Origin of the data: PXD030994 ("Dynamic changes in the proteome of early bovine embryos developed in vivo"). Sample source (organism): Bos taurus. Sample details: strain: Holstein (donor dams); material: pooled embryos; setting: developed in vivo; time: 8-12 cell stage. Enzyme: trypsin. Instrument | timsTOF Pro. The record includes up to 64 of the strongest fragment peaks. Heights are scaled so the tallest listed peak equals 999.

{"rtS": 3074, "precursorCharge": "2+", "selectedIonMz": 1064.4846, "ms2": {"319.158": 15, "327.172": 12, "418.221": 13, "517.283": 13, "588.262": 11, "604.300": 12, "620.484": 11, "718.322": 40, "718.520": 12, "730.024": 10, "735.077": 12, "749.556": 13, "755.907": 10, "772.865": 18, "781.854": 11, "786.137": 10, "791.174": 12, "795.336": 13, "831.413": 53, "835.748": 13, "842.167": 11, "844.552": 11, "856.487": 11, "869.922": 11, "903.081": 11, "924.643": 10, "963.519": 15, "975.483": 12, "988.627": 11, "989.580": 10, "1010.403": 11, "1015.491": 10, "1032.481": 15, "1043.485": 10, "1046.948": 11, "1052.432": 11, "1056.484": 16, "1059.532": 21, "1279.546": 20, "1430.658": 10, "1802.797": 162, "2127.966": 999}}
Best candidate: EPVPM(ox)QDQEQVLNDAVDGK - high, 90%
Matched intensity: 78%
Bonds covered: 6 of 18
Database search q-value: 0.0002
Protein match: Ras GTPase-activating protein 1 (RASA1, P09851)
Location: 436-454
Organism: Bos taurus
Precursor neutral mass: 2126.955 Da
Order not shown by the fragments: E1-V3, P4-Q6, D7-V11, N13-A15, D17-K19
Ion assignments: 319.158 -> y3, 418.221 -> y4, 718.322 -> y7, 831.413 -> y8, 1430.658 -> y13, 1802.797 -> y16, 795.336 -> b7-H2O, 1052.432 -> b9-H2O, 1279.546 -> b11-H2O, 1032.481 -> precursor-CH4SO 2+, 2127.966 -> precursor